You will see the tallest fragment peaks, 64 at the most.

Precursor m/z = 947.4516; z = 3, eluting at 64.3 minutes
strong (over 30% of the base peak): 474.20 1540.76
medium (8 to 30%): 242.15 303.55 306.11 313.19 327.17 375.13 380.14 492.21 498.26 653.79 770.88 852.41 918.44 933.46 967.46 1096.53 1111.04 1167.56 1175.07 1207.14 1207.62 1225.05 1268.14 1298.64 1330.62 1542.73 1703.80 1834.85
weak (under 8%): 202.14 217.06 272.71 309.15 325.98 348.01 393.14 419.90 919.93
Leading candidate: SAM(+15.99)SVQSSLVMYPIYAYGSEEQKQK (almost certain, 99%)
Chemical formula: C124H194N30O42S2; Calculated monoisotopic mass: 2839.3408 Da; Mass error: -2.8 ppm; Intensity explained: 71%; Source protein: Glutaryl-CoA dehydrogenase, mitochondrial (GCDH, Q2KHZ9); Measured neutral mass: 2839.333 Da; Residues the ladder does not order: A2-M3, S7-L9, P13-I14, G18-Q22, K23-K25
Peak labels:
1540.76  y13
474.20  b5-H2O
852.41  y14²⁺
770.88  y13²⁺
1703.80  y14
375.13  b4-H2O
1167.56  y10
1834.85  y15
1096.53  y9
933.46  y8
967.46  y16²⁺
1175.07  y20²⁺
1330.62  y11
1111.04  y19²⁺
1268.14  y22²⁺
306.11  b3
918.44  y24³⁺
492.21  b5
393.14  b4
202.14  y3²⁺

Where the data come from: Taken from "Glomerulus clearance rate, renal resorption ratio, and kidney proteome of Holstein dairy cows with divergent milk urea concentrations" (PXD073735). The sample was obtained from Bos taurus. Conditions of this sample: strain: German Holstein; material: kidney cortex and medulla; medium: total mixed ration, 15% crude protein. Enzymatic digestion was performed using trypsin. MS/MS acquired on Q Exactive HF.